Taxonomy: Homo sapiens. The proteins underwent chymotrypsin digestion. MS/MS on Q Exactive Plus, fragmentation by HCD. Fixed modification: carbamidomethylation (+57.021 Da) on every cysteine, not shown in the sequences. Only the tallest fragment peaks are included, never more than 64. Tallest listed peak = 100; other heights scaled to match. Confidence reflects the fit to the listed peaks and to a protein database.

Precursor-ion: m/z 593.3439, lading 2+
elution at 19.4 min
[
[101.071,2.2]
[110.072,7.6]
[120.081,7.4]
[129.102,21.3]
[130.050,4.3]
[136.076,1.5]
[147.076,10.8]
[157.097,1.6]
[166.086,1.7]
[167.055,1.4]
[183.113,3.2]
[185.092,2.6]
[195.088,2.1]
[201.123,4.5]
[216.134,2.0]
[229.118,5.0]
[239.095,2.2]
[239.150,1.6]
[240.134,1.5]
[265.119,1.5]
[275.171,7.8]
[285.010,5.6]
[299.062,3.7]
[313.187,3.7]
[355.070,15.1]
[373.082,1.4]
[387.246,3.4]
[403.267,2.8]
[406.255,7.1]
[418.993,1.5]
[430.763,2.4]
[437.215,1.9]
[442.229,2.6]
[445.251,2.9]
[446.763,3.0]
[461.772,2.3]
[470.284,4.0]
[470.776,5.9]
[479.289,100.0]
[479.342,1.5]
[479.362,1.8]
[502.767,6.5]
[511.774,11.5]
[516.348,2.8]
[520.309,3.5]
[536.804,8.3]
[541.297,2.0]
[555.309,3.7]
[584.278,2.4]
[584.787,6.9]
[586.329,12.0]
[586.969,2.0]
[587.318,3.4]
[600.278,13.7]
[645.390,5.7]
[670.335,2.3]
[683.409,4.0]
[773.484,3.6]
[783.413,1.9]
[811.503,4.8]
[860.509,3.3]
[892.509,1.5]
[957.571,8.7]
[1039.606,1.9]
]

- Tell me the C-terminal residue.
  It is glutamine (Q).

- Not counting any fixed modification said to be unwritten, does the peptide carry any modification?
  None to report.

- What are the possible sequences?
  LDPSKEIKKQ (prob. 99%)

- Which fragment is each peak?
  {"101.071": "Q immonium", "130.050": "y1-NH3", "147.076": "y1", "157.097": "internal PS-CO", "185.092": "internal PS", "201.123": "a2", "216.134": "internal SK", "229.118": "b2", "275.171": "y2", "313.187": "internal PSK", "387.246": "y6++", "403.267": "y3", "430.763": "y7++", "442.229": "internal PSKE", "470.284": "y8-H2O++", "470.776": "y8-NH3++", "479.289": "y8++", "516.348": "y4", "520.309": "b9++", "536.804": "y9++", "541.297": "b5", "555.309": "internal PSKEI", "645.390": "y5", "670.335": "b6", "683.409": "internal PSKEIK", "773.484": "y6", "783.413": "b7", "860.509": "y7", "957.571": "y8", "1039.606": "b9"}